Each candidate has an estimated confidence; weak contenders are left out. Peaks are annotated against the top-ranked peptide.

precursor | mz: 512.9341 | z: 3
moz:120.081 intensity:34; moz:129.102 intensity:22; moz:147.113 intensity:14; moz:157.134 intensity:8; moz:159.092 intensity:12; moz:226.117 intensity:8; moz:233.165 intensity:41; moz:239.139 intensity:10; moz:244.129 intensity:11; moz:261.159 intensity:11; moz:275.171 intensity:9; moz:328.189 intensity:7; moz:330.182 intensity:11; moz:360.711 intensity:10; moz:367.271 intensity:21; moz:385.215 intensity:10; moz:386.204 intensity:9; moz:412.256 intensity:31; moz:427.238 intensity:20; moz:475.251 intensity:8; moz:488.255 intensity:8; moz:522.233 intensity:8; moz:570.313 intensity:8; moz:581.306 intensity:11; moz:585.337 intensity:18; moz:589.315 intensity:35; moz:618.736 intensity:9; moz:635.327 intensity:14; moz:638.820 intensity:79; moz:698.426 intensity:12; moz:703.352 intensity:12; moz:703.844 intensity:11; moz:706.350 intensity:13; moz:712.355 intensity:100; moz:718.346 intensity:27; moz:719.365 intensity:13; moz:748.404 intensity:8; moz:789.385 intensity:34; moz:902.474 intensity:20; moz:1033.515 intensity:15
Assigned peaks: 147.113 [y1 +K], 275.171 [y2 +Q], 589.315 [y4 +WQ], 718.346 [y5 +E], 789.385 [y6 +A], 902.474 [y7 +L], 1033.515 [y8 +M], 581.306 [y9(2+) +K], 638.820 [y10(2+) +D], 712.355 [y11(2+) +F], 261.159 [b2 +LF], 635.327 [b5 +DKM], 748.404 [b6 +L], 129.102 [y1-18], 386.204 [y3-17], 703.352 [y11-18(2+)], 703.844 [y11-17(2+)], 244.129 [b4-17(2+)], 233.165 [a2], 488.255 [int(DKML)], 120.081 [Imm-F], 159.092 [Imm-W]
Interpretation: LFDKMLAEWQQK [99%]
Molecular formula: C71H109N17O19S
Monoisotopic mass: 1535.7806 Da
Share of listed intensity explained: 71%
Bond coverage: 10 of 11

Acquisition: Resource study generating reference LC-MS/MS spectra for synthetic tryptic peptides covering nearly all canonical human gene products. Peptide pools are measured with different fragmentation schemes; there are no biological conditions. Conditions of this sample: run type: standard. Fragmentation = HCD. Source: synthetic peptides.